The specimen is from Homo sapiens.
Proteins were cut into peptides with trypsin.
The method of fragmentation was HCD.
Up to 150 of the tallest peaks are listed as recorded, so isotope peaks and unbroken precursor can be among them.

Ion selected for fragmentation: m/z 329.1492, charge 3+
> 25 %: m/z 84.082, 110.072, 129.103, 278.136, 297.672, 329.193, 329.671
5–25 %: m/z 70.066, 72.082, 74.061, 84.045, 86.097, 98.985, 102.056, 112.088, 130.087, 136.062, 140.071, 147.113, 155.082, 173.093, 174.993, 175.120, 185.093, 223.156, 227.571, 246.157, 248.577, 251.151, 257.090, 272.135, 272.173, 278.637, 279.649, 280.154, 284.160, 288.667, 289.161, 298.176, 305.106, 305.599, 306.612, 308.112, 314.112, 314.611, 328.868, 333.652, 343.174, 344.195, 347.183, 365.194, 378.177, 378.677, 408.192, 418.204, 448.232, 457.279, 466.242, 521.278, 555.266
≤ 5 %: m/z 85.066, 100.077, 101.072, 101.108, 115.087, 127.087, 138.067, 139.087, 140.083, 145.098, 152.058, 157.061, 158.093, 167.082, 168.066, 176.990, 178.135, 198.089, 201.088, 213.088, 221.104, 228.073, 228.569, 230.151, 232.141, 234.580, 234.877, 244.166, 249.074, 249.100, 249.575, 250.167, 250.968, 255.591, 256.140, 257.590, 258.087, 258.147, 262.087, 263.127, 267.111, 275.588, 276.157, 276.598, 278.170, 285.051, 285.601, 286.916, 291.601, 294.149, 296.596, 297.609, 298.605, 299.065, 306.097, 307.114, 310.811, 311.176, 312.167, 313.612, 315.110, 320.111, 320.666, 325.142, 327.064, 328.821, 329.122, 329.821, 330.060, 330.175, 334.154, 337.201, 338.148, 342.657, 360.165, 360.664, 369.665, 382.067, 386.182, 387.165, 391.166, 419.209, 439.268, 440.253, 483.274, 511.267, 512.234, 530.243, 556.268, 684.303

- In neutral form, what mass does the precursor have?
  The calculation (m/z − 1.00728) × 3 returns 984.426 Da.

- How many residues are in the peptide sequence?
  8 amino acid residues.

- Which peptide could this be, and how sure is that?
  ETAEHENR - 0.99

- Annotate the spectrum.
  T immonium (74.061), E-H2O immonium (84.045), a1 (102.056), H immonium (110.072), R-NH3 immonium (112.088), y1-NH3 (158.093), y1 (175.120), b2-H2O (213.088), y2-NH3 (272.135), y4 2+ (278.136), y4 2+ isotope (278.637), y2 (289.161), y5-H2O 2+ (333.652), y5-H2O 2+ isotope (334.154), AEH internal (338.148), y5 2+ (342.657), y6-NH3 2+ (369.665), y6 2+ (378.177), y6 2+ isotope (378.677), y3 (418.204), y3 isotope (419.209), y4 (555.266), y4 isotope (556.268), y5 (684.303)